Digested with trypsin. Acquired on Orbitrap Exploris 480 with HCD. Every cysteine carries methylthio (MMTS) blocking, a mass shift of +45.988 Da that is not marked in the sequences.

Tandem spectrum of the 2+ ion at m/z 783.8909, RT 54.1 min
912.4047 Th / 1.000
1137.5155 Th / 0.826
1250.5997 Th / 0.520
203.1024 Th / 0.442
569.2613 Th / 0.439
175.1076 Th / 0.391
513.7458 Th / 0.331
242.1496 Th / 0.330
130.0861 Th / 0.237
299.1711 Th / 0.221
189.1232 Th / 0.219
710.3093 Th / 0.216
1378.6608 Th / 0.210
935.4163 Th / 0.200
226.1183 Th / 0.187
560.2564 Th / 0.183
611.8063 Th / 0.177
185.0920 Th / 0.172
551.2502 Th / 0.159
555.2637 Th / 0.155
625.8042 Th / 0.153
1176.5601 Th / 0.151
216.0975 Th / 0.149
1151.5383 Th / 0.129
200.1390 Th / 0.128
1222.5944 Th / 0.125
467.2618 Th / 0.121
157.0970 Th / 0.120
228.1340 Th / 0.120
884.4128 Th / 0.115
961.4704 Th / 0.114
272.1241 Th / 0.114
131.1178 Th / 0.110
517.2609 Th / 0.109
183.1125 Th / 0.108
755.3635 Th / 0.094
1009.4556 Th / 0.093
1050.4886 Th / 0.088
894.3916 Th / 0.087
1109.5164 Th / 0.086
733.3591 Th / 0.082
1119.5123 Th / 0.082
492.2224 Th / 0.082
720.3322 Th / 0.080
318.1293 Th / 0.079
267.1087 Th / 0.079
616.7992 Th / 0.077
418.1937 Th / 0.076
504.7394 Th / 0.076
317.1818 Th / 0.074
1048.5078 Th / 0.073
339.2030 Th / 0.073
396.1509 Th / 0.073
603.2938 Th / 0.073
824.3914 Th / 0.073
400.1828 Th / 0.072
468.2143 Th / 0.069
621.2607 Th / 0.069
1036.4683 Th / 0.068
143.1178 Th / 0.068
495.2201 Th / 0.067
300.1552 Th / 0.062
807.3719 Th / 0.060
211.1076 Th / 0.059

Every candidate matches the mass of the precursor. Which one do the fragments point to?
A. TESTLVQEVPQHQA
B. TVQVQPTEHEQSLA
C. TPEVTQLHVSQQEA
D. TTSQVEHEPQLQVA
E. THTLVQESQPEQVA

The answer is TTSQVEHEPQLQVA, option D. Ion types: b and y; matched: 2 for A, 1 for B, 1 for C, 12 for D and 6 for E.

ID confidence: secure
Assigned peaks: 912.4047 [b8] | 1137.5155 [b10] | 1250.5997 [b11] | 203.1024 [b2] | 569.2613 [b10 2+] | 175.1076 [a2] | 242.1496 [int(QL)] | 299.1711 [y3-H2O] | 189.1232 [y2] | 1378.6608 [b12] | 226.1183 [int(PQ)] | 560.2564 [b10-H2O 2+] | 185.0920 [b2-H2O] | 625.8042 [b11 2+] | 216.0975 [int(SQ)] | 200.1390 [int(QV-CO)] | 467.2618 [int(PQLQ)] | 228.1340 [int(QV)] | 884.4128 [a8] | 272.1241 [b3-H2O] | 517.2609 [b5] | 1009.4556 [b9] | 894.3916 [b8-H2O] | 1109.5164 [a10] | 1119.5123 [b10-H2O] | 492.2224 [int(HEPQ)] | 267.1087 [int(EH)] | 616.7992 [b11-H2O 2+] | 418.1937 [b4] | 317.1818 [y3] | 339.2030 [int(PQL)] | 396.1509 [int(EHE)] | 400.1828 [b4-H2O] | 495.2201 [int(VEHE)] | 300.1552 [y3-NH3]